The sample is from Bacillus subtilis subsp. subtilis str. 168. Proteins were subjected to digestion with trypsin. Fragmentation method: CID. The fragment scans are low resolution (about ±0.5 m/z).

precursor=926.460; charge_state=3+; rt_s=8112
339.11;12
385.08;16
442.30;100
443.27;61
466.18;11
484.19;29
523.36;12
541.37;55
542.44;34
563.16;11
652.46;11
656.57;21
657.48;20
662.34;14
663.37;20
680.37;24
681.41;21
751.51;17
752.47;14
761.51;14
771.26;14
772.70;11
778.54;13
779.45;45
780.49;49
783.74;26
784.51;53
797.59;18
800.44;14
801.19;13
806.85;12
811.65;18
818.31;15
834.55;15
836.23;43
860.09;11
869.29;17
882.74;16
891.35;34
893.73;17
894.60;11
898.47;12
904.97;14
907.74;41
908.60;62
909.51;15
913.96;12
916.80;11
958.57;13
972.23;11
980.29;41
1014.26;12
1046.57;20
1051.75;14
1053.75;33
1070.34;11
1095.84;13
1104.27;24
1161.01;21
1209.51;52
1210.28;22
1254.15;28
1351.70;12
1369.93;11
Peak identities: no ion series assigned
Peptide: unknown
Precursor neutral mass: 2776.358 Da